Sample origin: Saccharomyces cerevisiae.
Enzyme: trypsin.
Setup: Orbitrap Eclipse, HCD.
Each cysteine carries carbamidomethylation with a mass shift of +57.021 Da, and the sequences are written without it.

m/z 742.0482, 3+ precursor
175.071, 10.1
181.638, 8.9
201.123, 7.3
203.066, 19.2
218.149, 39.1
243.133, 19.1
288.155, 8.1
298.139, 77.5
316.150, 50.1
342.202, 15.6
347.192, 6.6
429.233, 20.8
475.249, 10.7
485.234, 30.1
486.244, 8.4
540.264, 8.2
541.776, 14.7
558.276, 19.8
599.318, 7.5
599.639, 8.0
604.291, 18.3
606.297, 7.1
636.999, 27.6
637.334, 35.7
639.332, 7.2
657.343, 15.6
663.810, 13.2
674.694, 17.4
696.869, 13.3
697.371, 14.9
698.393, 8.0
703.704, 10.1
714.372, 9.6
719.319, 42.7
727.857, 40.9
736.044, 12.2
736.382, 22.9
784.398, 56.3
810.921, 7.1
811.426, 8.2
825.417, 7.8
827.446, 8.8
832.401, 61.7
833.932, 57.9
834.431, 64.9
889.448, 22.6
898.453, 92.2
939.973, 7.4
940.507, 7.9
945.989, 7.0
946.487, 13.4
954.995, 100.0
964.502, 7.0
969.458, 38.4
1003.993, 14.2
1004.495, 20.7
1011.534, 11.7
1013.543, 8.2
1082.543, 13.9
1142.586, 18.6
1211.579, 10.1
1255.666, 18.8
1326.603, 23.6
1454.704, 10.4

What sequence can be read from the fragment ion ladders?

The precursor sits at m/z 742.0482 with charge 3+, so the neutral mass is 2223.123 Da.

The y series goes from the C-terminus, and its starting value is water plus a proton (19.018):
y2 218.149: +199.131 = maybe A + K; order not shown
y3 347.192: +129.043 = E
y4 475.249: +128.057 = Q
y5 604.291: +129.042 = E
y6 719.319: +115.028 = D
y7 832.401: +113.082 = L/I
y8 969.458: +137.057 = H
y9 1082.543: +113.085 = L/I
y10 1211.579: +129.036 = E
y11 1326.603: +115.024 = D
y12 1454.704: +128.101 = K
From the last y ion to the intact peptide (MH+): 769.43 = an open gap

Reading from the N-terminal end, the b series starts at a proton (1.007):
b2 203.066: +202.059 = maybe A + M, or D + S; order not shown
b3 316.150: +113.084 = L/I
b4 429.233: +113.083 = L/I
b5 558.276: +129.043 = E
b6 657.343: +99.067 = V
b? 1013.543: +356.200 = an open gap
b? 1142.586: +129.043 = E
b? 1255.666: +113.080 = L/I

b 657.343 plus y 1454.704 differs from the neutral mass plus two protons by 113.09 = L/I

Together the steps give [202.059]LLEVLKDELHLDEQE[199.131], with each open stretch written as its mass. Each L may be isoleucine.

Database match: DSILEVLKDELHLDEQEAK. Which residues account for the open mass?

DS accounts for the 202.059 gap (calc. 202.059).
AK accounts for the 199.131 gap (calc. 199.132).
The peptide's calculated mass is 2223.127 Da.

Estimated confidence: near certain
Labelled peaks:
y2	218.15
y3	347.19
y4	475.25
y5	604.29
y6	719.32
y7	832.40
y8	969.46
y8++	485.23
y9	1082.54
y9++	541.78
y10	1211.58
y10++	606.30
y11	1326.60
y11++	663.81
y12	1454.70
y12++	727.86
y13++	784.40
y14++	833.93
y15++	898.45
y16++	955.00
y16+++	637.00
y17++	1011.53
y17+++	674.69
y18+++	703.70
b2	203.07
b3	316.15
b4	429.23
b5	558.28
b6	657.34
b9	1013.54
b10	1142.59
b11	1255.67
b12++	696.87
b14++	810.92
b17++	1003.99
y2-NH3	201.12
y14-NH3++	825.42
y15-H2O++	889.45
y16-H2O++	945.99
y16-NH3++	946.49
b3-H2O	298.14
b5-H2O	540.26
b6-H2O	639.33
a2	175.07
a3	288.16
p-H2O+++	736.04
int(LE)	243.13
int(LEV)	342.20
y16+++ isotope	637.33
b12++ isotope	697.37
p-H2O+++ isotope	736.38
b14++ isotope	811.43
y14++ isotope	834.43
b17++ isotope	1004.50